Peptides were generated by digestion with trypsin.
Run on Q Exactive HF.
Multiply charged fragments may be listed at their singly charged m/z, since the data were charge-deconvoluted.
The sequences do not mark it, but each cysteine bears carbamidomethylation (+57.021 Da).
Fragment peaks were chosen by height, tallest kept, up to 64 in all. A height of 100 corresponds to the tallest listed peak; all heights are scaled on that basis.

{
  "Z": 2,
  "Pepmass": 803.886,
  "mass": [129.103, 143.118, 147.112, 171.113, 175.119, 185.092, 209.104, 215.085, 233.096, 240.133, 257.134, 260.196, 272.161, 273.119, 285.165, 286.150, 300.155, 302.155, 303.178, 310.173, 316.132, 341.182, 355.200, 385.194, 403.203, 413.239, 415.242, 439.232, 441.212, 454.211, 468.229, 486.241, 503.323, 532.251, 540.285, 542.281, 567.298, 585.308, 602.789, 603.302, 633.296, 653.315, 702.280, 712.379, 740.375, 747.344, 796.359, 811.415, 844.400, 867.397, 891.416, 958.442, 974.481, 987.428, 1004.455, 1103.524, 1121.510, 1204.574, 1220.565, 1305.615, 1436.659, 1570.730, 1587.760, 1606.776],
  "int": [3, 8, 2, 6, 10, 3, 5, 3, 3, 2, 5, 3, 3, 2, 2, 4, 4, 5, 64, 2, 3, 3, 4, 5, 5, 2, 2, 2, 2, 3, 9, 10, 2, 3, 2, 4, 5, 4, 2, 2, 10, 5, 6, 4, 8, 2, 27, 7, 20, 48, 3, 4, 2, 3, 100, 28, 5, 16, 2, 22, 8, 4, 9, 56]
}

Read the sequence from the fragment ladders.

The neutral mass of the precursor (m/z 803.886, 2+) is 1605.757 Da.

Starting from water plus a proton (19.018), the y series reads from the C-terminus:
y1 175.119: +156.101 = R
y2 303.178: +128.059 = Q
y4 532.251: +229.073 = maybe D + N; order not shown
y5 633.296: +101.045 = T
y6 796.359: +163.063 = Y
y7 867.397: +71.038 = A
y8 1004.455: +137.058 = H
y9 1103.524: +99.069 = V
y10 1204.574: +101.050 = T
y11 1305.615: +101.041 = T
y12 1436.659: +131.044 = M
Whole peptide (MH+) minus the last y ion: 170.11 = maybe A + V, or G + L/I; order not shown

b-ion ladder, read starting at the N-terminus, from a single proton (1.007):
b2 171.113: +170.106 = maybe A + V, or G + L/I; order not shown
b3 302.155: +131.042 = M
b4 403.203: +101.048 = T
b? 740.375: +337.172 = a stretch that the mass alone does not identify
b? 811.415: +71.040 = A
b? 974.481: +163.066 = Y

Partial sequence: {170.106}MTTVHAYT{229.073}QR.

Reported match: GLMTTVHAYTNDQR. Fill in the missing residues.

- GL: calculated 170.106, observed 170.106
- ND: calculated 229.070, observed 229.073
Calculated mass 1605.757 Da; observed 1605.757 Da.

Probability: 99%
Assigned peaks:
| m/z | ion |
|---|---|
| 143.118 | a2 |
| 171.113 | b2 |
| 175.119 | y1 |
| 209.104 | internal HA |
| 215.085 | internal MT-H2O |
| 233.096 | internal MT |
| 285.165 | y2-H2O |
| 286.150 | y2-NH3 |
| 302.155 | b3 |
| 303.178 | y2 |
| 385.194 | b4-H2O |
| 403.203 | b4 |
| 439.232 | internal TTVH |
| 486.241 | b5-H2O |
| 532.251 | y4 |
| 585.308 | b6-H2O |
| 602.789 | y10 2+ |
| 633.296 | y5 |
| 653.315 | y11 2+ |
| 712.379 | a7 |
| 740.375 | b7 |
| 796.359 | y6 |
| 811.415 | b8 |
| 867.397 | y7 |
| 974.481 | b9 |
| 987.428 | y8-NH3 |
| 1004.455 | y8 |
| 1103.524 | y9 |
| 1204.574 | y10 |
| 1305.615 | y11 |
| 1436.659 | y12 |
| 1606.776 | prec |